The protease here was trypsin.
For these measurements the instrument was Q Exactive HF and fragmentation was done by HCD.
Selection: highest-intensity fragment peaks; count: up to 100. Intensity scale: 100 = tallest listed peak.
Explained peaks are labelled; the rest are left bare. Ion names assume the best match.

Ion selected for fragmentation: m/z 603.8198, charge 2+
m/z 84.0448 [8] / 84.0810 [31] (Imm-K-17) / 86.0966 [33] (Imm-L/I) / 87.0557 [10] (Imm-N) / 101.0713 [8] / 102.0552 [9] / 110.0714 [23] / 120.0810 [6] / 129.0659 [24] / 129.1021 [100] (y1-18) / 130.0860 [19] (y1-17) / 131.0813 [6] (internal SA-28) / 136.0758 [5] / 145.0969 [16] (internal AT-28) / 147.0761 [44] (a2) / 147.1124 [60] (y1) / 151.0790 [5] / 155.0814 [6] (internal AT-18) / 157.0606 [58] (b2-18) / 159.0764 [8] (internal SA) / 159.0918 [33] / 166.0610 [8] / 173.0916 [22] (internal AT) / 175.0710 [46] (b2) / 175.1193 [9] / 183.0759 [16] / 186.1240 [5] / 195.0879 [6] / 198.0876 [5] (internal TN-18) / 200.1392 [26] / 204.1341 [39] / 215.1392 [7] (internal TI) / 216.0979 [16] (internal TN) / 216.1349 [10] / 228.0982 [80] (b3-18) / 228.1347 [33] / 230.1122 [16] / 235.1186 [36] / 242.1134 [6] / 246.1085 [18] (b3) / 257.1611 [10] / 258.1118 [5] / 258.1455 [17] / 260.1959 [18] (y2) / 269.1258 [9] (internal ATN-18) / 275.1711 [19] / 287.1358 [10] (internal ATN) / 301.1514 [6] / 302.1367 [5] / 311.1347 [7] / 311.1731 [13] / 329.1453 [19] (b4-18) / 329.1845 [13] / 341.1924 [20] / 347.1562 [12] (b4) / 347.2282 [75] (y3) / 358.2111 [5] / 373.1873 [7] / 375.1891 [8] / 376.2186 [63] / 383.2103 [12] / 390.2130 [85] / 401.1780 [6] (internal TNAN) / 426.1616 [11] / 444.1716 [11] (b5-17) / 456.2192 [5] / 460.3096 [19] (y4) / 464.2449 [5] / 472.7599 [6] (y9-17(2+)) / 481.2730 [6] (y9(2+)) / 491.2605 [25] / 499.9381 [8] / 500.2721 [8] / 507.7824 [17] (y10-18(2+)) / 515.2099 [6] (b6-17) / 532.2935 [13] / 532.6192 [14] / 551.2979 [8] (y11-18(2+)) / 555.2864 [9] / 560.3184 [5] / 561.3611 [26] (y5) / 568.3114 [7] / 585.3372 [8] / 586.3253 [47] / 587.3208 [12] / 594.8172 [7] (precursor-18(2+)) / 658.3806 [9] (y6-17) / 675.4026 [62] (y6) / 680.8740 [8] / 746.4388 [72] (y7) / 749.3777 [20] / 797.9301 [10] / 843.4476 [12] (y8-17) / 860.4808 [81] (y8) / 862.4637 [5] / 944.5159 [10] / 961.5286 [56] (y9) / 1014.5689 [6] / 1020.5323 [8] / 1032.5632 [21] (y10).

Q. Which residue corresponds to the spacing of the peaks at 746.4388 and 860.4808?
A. Gap 114.0420: asparagine (N), residue mass 114.0429.

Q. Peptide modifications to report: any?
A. None to report.

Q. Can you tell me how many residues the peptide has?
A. The peptide has 12 residues.

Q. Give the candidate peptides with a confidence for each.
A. SSATNANTISLK - firm, 99%